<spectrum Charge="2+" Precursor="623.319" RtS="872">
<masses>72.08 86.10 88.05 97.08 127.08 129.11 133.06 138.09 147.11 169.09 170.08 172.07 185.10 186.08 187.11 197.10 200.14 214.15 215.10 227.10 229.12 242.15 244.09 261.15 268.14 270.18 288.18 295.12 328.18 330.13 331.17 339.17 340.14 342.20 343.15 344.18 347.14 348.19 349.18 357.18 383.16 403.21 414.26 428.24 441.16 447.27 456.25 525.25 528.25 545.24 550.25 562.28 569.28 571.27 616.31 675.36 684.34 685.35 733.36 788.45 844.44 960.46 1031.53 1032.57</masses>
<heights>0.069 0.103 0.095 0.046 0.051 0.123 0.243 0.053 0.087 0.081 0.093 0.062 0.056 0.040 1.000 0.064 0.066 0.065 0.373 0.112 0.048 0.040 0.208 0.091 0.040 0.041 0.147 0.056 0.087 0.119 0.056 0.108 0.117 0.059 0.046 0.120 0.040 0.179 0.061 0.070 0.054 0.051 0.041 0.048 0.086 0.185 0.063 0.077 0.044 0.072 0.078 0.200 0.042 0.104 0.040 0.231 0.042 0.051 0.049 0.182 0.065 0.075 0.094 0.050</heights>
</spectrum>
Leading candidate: DVDQLIDVSNK [99%]
PTMs: none; Bonds covered: 7 of 10; Source protein: Uncharacterized protein LOC102655436 (LOC102655436, A0A7M7MSH4); Location: 741-751; Observed mass: 1244.623 Da; Termini: one end was not made by the enzyme; Residues the ladder does not order: D1-V2, D3-Q4, D7-V8
Assigned peaks:
| m/z | ion |
|---|---|
| 147.11 | y(1)+ |
| 261.15 | y(2)+ |
| 348.19 | y(3)+ |
| 562.28 | y(5)+ |
| 675.36 | y(6)+ |
| 788.45 | y(7)+ |
| 1031.53 | y(9)+ |
| 215.10 | b(2)+ |
| 571.27 | b(5)+ |
| 187.11 | a(2)+ |
| 214.15 | internal QL-CO |
| 229.12 | internal ID |
| 242.15 | internal QL |
| 244.09 | internal DQ |
| 342.20 | internal LID |
| 343.15 | internal VDQ |
| 86.10 | Imm-L/I |
| 349.18 | y(3)+ iso1 |

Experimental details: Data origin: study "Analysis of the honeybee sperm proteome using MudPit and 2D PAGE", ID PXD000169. In terms of species, the sample is from Apis mellifera. The study catalogues the proteins of honeybee sperm. Sperm was separated from seminal fluid of pooled ejaculates from sexually mature males and analysed by 2D PAGE with LC-MS of spots and by gel-free MudPIT. The sample: material: sperm; time: adult male, 2-3 weeks after emergence; method: MudPIT, strong cation exchange then C18, Agilent QTOF. The digestion used trypsin.